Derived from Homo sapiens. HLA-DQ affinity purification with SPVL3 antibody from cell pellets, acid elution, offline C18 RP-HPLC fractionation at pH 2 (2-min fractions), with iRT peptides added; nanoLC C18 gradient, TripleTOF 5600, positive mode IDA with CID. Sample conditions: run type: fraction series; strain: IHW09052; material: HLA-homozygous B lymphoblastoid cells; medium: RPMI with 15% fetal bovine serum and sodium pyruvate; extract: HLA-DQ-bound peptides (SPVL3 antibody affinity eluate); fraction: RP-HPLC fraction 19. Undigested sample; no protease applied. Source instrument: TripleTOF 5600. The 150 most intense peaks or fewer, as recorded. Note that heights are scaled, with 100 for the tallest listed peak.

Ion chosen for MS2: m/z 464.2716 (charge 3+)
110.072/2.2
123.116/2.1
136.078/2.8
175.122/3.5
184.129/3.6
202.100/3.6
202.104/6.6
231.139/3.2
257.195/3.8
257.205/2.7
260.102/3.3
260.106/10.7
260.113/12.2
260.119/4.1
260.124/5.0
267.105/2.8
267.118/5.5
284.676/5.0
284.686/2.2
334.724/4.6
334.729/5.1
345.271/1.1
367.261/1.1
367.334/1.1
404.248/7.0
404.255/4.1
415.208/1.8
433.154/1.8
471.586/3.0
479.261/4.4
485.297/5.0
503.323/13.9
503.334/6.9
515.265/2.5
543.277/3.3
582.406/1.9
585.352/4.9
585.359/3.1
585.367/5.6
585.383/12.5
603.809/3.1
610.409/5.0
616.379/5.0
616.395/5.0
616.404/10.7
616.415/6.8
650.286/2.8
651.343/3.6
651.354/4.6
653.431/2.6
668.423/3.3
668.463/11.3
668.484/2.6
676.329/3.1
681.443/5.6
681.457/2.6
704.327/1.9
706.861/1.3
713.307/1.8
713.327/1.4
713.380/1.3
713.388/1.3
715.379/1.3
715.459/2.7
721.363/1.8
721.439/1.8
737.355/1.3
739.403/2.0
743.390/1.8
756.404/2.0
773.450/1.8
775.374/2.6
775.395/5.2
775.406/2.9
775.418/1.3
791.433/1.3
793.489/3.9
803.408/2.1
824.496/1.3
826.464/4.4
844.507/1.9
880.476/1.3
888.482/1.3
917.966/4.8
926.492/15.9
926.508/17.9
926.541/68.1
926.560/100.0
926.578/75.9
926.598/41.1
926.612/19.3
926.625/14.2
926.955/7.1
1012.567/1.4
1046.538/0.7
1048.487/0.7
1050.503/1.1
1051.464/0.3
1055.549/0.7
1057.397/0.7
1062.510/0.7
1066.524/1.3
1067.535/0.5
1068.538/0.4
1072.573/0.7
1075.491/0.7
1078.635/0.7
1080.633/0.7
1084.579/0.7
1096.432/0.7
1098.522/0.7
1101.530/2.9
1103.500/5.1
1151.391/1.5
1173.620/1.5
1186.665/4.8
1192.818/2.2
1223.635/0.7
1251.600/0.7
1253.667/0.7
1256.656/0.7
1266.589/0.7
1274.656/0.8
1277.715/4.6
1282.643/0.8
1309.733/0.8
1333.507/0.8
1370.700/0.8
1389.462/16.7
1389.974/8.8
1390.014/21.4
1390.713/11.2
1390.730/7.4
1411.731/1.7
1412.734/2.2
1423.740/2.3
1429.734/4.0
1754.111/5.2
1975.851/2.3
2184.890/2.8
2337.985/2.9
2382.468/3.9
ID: IM[Oxidation]KADTVIVGTVK
Certainty: 90%
Not ruled out: nothing close
Calculated mass: 1389.7901 Da
Explained intensity: 6%
Backbone bonds with an ion: 5 of 12
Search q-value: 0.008
Protein: Tumor necrosis factor receptor superfamily member 8 (TNFRSF8, P28908)
Protein positions: 519-531
Protein's organism: Homo sapiens
Stretches of unproven order: M2-T6, G10-K13
Peak annotations: 404.248 is y4+, 503.323 is y5+, 616.404 is y6+, 715.459 is y7+, 1277.715 is y12+, 676.329 is b6+, 775.406 is b7+, 888.482 is b8+